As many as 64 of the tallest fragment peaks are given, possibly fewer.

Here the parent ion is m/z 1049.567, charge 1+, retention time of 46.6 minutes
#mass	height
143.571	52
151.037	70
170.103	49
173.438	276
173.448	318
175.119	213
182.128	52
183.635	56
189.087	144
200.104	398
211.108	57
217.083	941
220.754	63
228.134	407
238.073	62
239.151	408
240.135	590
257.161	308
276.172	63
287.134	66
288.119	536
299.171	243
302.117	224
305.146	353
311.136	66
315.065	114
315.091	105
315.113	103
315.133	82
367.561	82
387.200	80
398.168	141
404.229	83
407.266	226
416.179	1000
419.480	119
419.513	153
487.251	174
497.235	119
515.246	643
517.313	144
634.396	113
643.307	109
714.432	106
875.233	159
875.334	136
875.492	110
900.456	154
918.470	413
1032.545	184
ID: SEAQVQKFL (99%)
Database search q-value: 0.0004
Source protein: Protein PRRC2C (PRRC2C, Q9Y520)
Location: 867-875
Neutral mass: 1048.560 Da
Order not shown by the fragments: S1-E2, K7-F8
Fragment annotation:
416.179  b4
217.083  b2
515.246  b5
288.119  b3
918.470  b8
228.134  int QV
200.104  int AQ
257.161  int QK
299.171  int AQV
407.266  y3
1032.545  parent-NH3
487.251  a5
900.456  b8-H2O
189.087  a2
517.313  y4-H2O
398.168  b4-H2O
497.235  b5-H2O
634.396  y5
643.307  b6
404.229  int QKF
276.172  int KF

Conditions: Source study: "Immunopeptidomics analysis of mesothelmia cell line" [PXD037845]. The origin of the sample is Homo sapiens. The spectra come from peptides that were not subjected to protease digestion. What were the spectra measured on? Orbitrap Fusion.